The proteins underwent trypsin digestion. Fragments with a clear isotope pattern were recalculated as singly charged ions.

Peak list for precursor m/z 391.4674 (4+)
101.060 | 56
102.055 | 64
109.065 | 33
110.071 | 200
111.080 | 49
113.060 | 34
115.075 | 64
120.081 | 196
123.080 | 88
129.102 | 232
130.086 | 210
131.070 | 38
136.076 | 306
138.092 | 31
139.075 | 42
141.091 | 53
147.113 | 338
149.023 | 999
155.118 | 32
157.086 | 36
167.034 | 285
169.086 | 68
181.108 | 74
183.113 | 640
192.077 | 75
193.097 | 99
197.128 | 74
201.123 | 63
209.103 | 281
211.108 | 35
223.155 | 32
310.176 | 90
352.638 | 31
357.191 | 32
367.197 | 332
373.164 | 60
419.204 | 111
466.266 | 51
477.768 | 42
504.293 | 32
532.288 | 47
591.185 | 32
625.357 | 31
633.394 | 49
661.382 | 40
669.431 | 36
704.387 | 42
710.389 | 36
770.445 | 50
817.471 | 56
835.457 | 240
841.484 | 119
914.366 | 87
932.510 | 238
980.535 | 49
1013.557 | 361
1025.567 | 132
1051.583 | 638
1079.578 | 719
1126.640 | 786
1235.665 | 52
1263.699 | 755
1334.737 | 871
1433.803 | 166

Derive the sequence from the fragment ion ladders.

From precursor m/z 391.4674 and charge 4+, the neutral mass comes to 1561.840 Da.

y fragments, read from the C-terminus, starting with one water and one proton (19.018):
y1 147.113: +128.095 = K
y2 310.176: +163.063 = Y
y3 367.197: +57.021 = G
y4 466.266: +99.069 = V
y6 710.389: +244.123 = possibly F + P, or L/I + M
y8 1013.557: +303.168 = possibly F + R
y9 1126.640: +113.083 = L/I
y10 1263.699: +137.059 = H
y11 1334.737: +71.038 = A
y12 1433.803: +99.066 = V
Delta mass, final y ion to intact peptide (MH+): 129.04 = E

These steps get as far as EVAHL[gap 303.168][gap 244.123]VGYK, leaving the gaps open. L is written for L/I.

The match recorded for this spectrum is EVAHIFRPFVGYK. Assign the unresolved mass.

303.168 Da is FR, whose residues add up to 303.170.
244.123 Da is PF, whose residues add up to 244.121.
Peptide mass: 1561.841 Da (calculated).

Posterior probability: 0.99
Identified fragments: 102.055 is a1 | 110.071 is imm H | 120.081 is imm F | 129.102 is y1-H2O | 130.086 is y1-NH3 | 136.076 is imm Y | 147.113 is y1 | 181.108 is internal AH-CO | 201.123 is a2 | 209.103 is internal AH | 211.108 is b2-H2O | 310.176 is y2 | 367.197 is y3 | 419.204 is b4-H2O | 466.266 is y4 | 532.288 is b5-H2O | 710.389 is y6 | 835.457 is b7-H2O | 932.510 is b8-H2O | 1013.557 is y8 | 1079.578 is b9-H2O | 1126.640 is y9 | 1235.665 is b11-H2O | 1263.699 is y10 | 1334.737 is y11 | 1433.803 is y12